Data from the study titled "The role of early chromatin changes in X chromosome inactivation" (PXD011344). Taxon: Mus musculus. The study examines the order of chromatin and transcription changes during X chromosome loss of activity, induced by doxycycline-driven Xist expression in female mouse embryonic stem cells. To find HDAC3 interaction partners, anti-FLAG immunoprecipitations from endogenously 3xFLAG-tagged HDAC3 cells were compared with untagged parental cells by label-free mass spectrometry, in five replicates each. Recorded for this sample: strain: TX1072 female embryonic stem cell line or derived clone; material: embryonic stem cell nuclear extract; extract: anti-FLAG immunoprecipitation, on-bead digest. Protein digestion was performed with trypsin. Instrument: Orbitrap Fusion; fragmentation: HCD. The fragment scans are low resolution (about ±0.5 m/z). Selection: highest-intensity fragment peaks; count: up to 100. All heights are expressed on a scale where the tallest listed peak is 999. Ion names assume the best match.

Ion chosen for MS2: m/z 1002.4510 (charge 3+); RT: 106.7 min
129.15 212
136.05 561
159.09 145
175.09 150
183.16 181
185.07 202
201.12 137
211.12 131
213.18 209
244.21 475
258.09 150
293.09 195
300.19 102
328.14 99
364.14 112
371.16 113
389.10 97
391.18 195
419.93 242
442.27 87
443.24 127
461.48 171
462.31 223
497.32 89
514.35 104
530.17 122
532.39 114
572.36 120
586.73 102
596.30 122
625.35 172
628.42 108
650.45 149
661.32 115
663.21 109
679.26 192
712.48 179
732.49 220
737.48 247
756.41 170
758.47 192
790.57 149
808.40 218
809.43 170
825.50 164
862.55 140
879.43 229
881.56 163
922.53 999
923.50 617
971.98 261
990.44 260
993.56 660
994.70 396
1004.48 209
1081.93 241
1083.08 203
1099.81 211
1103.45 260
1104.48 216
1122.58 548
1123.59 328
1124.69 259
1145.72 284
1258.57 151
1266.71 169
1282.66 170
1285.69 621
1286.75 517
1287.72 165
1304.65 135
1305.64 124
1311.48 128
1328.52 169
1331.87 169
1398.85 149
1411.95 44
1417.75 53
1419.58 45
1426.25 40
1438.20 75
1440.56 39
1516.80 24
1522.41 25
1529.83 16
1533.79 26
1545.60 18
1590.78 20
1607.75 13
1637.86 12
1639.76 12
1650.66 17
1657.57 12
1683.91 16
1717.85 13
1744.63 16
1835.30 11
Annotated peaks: 129.15 (y_1-H2O) | 136.05 (immonium Y) | 213.18 (b_2) | 244.21 (y_2) | 300.19 (a_3) | 328.14 (b_3) | 391.18 (y_3) | 443.24 (b_4) | 462.31 (y_4) | 497.32 (y_9++) | 530.17 (b_5) | 625.35 (y_5) | 712.48 (y_6) | 732.49 (b_14++) | 825.50 (y_7) | 922.53 (y_8) | 923.50 (y_8 iso1) | 990.44 (b_9) | 993.56 (y_9) | 994.70 (y_9 iso1) | 1081.93 (b_21-H2O++) | 1103.45 (b_10) | 1104.48 (b_10 iso1) | 1122.58 (y_10) | 1285.69 (y_11) | 1286.75 (y_11 iso1) | 1398.85 (y_12) | 1607.75 (b_16)
ID: VLDDSDDDDLSSDAGSLYEAPLSYAFPK [firm]
PTMs: none
Chemical formula: C131H193N29O52
Theoretical neutral mass: 3004.3349 Da
Precursor error: -1.3 ppm
Backbone bonds with an ion: 18 of 27
Protein: Cingulin-like protein 1 (Cgnl1, Q6AW69)
Protein's organism: Mus musculus
Observed mass: 3004.331 Da
Order not shown by the fragments: V1-L2, S11-A14, G15-S16, P27-K28